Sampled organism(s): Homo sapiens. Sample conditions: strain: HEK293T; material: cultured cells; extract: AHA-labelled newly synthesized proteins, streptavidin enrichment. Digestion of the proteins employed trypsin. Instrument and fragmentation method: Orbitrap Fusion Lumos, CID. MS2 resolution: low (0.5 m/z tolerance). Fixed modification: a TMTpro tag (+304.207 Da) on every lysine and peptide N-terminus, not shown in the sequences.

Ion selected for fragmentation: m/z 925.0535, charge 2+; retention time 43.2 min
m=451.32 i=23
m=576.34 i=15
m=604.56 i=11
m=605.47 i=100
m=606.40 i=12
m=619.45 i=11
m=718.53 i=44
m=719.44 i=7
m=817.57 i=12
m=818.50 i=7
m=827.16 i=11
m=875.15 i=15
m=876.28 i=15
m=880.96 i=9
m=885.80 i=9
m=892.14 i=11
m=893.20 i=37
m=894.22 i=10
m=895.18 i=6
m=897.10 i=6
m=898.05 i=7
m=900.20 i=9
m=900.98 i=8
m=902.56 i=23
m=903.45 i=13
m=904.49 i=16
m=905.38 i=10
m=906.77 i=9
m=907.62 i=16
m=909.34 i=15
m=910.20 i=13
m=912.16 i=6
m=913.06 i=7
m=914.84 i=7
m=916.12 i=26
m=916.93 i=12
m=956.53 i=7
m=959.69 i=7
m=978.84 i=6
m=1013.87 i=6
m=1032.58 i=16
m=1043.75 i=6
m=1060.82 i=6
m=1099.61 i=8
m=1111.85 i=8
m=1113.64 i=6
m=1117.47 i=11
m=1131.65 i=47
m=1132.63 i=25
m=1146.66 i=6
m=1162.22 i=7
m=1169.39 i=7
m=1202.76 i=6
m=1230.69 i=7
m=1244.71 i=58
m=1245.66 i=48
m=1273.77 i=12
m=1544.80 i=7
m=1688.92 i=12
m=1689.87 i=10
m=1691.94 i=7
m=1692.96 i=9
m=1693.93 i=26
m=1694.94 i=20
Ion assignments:
451.32,y1
605.47,y3
718.53,y4
817.57,y5
1202.76,y9
1273.77,y10
576.34,b3
1032.58,b8
1131.65,b9
1244.71,b10
902.56,b7-NH3
1113.64,b9-H2O
619.45,a4
916.12,p-H2O++
606.40,y3 isotope
719.44,y4 isotope
818.50,y5 isotope
903.45,b7-NH3 isotope
1132.63,b9 isotope
1245.66,b10 isotope
Top hit: GVDASNALVLPGK (confidence 0.99)
PTMs: only the fixed ones | Calculated monoisotopic mass: 1848.0966 Da | Mass error: -2.2 ppm | Share of listed intensity explained: 53% | Cleavages seen: 6 of 12 | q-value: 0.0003 | Protein: Probable ATP-dependent RNA helicase DHX37 (DHX37, Q8IY37) | Precursor neutral mass: 1848.092 Da | Residues the ladder does not order: G1-D3, S5-L8, P11-G12